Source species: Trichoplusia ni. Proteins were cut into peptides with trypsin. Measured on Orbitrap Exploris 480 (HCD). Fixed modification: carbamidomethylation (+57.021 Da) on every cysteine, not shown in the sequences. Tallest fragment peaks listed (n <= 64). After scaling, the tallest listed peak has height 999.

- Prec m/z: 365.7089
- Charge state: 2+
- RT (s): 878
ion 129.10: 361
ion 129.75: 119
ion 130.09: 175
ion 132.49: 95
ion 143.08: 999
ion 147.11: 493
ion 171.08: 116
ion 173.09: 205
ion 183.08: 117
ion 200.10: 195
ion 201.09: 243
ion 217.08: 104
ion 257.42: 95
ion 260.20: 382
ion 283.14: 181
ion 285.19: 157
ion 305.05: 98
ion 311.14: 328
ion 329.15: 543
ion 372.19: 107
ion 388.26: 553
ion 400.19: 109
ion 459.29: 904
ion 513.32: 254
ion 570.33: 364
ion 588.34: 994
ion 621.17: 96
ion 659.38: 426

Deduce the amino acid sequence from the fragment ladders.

The precursor at m/z 365.7089 with charge 2+ has a neutral mass of 729.403 Da.

From the C-terminus, the y series, with water plus one proton (19.018) as its origin:
y1 147.11: +128.09 = K
y2 260.20: +113.09 = L/I
y 388.26: +128.06 = perhaps Q, or A + G (order unknown)
y 459.29: +71.03 = A
y 588.34: +129.05 = E
y 659.38: +71.04 = A
What is left from the last y ion to MH+: 71.03 = A

Here is the b series, read from the N-terminus and starting from a proton (1.007):
b2 143.08: +142.07 = perhaps A + A
b 400.19: +257.11 = perhaps A + W, or E + Q (order unknown)
Subtracting water and the last b ion from MH+: 312.21 = perhaps R + R

Joining the ladders at b 400.19 and y 388.26: 57.03 = G
Joining the ladders at b 400.19 and y 260.20: 71.03 = A

We match the spectrum to AAEAGAIK, calculated mass 729.402 Da. Caveat: nothing in these steps tells L from I.

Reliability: 0.99
Fragment ions: 129.10 [y1-H2O]; 130.09 [y1-NH3]; 143.08 [b2]; 147.11 [y1]; 173.09 [internal AE-CO]; 183.08 [internal AE-H2O]; 200.10 [internal AGA]; 201.09 [internal AE]; 260.20 [y2]; 329.15 [internal AEAG]; 372.19 [a5]; 388.26 [y4]; 400.19 [b5]; 459.29 [y5]; 570.33 [y6-H2O]; 588.34 [y6]; 659.38 [y7]